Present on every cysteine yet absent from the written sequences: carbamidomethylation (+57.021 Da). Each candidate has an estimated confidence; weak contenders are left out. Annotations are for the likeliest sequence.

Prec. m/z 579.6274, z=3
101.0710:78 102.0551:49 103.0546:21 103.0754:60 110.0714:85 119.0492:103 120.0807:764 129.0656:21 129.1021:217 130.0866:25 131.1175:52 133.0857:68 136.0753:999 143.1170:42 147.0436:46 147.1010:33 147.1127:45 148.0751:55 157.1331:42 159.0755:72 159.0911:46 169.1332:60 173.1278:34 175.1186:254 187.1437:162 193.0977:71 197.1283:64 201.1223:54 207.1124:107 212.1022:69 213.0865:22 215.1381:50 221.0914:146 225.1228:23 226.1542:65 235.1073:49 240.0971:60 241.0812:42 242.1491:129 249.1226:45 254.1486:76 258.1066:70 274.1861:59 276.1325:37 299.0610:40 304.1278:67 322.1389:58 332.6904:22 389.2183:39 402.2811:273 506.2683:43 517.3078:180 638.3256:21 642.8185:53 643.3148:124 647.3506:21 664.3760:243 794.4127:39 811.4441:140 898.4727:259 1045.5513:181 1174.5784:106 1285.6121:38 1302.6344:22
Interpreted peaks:
imm Q 101.0710
imm E 102.0551
imm F 120.0807
imm Y 136.0753
int(GT) 159.0755
y1+ 175.1186
int(TL-CO) 187.1437
a2+ 193.0977
int(TL-H2O) 197.1283
int(FS-CO) 207.1124
int(TL) 215.1381
b2+ 221.0914
int(FS) 235.1073
int(QE-H2O) 240.0971
int(LQ) 242.1491
int(QE) 258.1066
y2+ 274.1861
b3-H2O+ 304.1278
b3+ 322.1389
y5++ 332.6904
y3+ 402.2811
y4+ 517.3078
y10-H2O++ 642.8185
y10-NH3++ 643.3148
y5-NH3+ 647.3506
y5+ 664.3760
y6-NH3+ 794.4127
y6+ 811.4441
y7+ 898.4727
y8+ 1045.5513
y9+ 1174.5784
y10-NH3+ 1285.6121
y10+ 1302.6344
ID: YGTLQEFSFFDKVR
Reliability: 0.99
Chemical formula: C82H117N19O23 | Mass error: +2.0 ppm | Intensity explained: 75% | Bond coverage: 12 of 13 | Source protein: Paired amphipathic helix protein Sin3b (SIN3B, O75182) | Taxon: Homo sapiens | Residues whose order the peaks leave open: Y1-G2

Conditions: Species: Homo sapiens. Sample details: material: fibroblast cells; treatment: interleukin 1-beta; extract: nuclear protein fraction; method: data-dependent LC-MS/MS, Q Exactive, label-free. Proteins were cut into peptides with trypsin. Fragmentation | HCD.